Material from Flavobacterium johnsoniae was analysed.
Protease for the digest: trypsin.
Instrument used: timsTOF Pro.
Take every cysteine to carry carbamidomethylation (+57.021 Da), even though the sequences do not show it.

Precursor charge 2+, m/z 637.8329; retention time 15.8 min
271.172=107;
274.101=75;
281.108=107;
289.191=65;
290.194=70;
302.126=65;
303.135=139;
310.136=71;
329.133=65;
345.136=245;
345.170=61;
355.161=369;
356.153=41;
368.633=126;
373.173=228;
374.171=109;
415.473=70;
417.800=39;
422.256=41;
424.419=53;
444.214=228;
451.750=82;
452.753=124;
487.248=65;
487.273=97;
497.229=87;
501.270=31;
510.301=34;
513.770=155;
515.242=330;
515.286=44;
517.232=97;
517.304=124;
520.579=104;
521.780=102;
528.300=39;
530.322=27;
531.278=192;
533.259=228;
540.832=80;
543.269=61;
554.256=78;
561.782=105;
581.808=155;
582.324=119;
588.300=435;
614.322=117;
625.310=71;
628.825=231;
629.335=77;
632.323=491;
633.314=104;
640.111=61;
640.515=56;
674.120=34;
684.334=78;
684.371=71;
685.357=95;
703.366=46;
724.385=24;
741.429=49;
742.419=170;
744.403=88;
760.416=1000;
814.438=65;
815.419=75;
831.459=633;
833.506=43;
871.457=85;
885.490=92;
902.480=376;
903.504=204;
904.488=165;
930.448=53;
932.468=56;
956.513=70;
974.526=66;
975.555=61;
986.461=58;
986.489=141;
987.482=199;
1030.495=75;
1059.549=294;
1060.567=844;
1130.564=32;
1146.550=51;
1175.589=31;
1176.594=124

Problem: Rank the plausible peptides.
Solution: VDSAAAKVEDAAK
How sure: 99%

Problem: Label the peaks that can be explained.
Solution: 760.42 y7; 1060.57 y11; 831.46 y8; 632.32 y6; 588.30 y12++; 902.48 y9; 355.16 b4-H2O; 515.24 b6; 628.83 precursor-H2O++; 373.17 b4; 444.21 b5; 533.26 y5; 742.42 b8; 986.49 b10; 614.32 y6-H2O; 521.78 y11-H2O++; 487.27 y10++; 497.23 b6-H2O; 871.46 b9; 451.75 y9++; 956.51 y10-NH3; 289.19 y3; 814.44 y8-NH3; 1175.59 y12; 724.39 b8-H2O

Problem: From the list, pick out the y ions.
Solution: y3, y5, y6, y7, y8, y9, y10, y11 and y12.